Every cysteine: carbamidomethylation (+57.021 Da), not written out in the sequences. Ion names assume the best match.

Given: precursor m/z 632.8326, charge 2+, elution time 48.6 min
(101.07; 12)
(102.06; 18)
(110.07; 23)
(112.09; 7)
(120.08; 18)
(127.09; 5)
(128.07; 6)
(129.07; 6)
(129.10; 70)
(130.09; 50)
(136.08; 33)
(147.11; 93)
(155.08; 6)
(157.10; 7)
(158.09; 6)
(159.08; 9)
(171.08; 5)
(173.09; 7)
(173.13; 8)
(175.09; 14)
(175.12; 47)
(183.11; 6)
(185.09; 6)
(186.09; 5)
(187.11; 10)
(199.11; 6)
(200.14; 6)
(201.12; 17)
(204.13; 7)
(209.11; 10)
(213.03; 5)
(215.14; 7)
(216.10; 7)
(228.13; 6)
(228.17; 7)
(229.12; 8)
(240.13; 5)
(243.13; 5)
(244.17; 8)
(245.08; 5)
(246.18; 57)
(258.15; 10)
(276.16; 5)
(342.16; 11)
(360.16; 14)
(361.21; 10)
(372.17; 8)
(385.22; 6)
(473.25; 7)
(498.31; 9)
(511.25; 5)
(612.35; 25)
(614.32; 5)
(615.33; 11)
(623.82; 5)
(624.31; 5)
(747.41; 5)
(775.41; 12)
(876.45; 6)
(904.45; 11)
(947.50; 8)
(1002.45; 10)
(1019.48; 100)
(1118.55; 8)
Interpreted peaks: 102.06 imm E; 112.09 imm R-NH3; 129.10 y1-H2O; 130.09 y1-NH3; 136.08 imm Y; 147.11 y1; 200.14 LN-CO internal; 201.12 EV-CO internal; 228.13 LN internal; 228.17 y2-H2O; 229.12 EV internal; 245.08 ED internal; 246.18 y2; 361.21 y3; 385.22 b3; 498.31 b4; 612.35 b5; 624.31 precursor-NH3^2; 747.41 a6; 775.41 b6; 904.45 b7; 1002.45 b8-NH3; 1019.48 b8; 1118.55 b9
Peptide call: REVLNYEDVK
Probability: 0.99
Chemical formula: C55H89N15O19; Precursor mass error: +3.7 ppm; Backbone bonds with an ion: 7 of 9; Neutral mass: 1263.651 Da; Residues the ladder does not order: R1-V3

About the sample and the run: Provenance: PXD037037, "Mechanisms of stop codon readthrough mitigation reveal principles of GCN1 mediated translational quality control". The study covers Caenorhabditis elegans and Homo sapiens. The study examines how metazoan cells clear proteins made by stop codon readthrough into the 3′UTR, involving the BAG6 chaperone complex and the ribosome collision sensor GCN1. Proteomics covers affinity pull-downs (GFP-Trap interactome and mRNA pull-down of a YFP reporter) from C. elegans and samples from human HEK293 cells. Proteins were cut into peptides with trypsin. MS instrument: Q Exactive HF | fragmentation: HCD.